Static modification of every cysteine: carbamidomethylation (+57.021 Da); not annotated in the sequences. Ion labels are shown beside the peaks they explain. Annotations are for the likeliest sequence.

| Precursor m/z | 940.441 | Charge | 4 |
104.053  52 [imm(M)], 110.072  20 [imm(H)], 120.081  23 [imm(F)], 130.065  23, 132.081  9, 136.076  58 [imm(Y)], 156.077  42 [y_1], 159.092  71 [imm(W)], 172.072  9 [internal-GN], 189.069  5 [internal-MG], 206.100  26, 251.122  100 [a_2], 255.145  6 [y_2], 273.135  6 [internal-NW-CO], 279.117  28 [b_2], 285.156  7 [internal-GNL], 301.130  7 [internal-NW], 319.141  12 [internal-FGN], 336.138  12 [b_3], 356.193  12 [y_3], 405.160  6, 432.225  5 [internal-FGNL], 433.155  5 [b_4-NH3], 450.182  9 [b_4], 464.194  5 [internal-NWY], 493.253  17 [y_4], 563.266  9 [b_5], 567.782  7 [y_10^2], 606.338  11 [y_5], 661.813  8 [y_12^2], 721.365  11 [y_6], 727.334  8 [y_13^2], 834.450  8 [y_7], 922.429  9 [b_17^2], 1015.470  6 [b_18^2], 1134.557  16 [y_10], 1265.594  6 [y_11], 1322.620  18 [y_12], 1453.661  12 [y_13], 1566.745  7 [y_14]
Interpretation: MFGNLQGLTMHVGDEVNWYLMGMGNEIDLHTVH
Match confidence: near certain
Modifications: none; Elemental formula: C165H248N44O49S4; Monoisotopic mass: 3757.7150 Da; Intensity explained: 91%; Bonds covered: 18 of 32; Protein's organism: Homo sapiens; Neutral mass: 3757.735 Da

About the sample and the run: The sample is from Homo sapiens. Recorded for this sample: material: blood plasma. The technique used to fragment the peptides was HCD.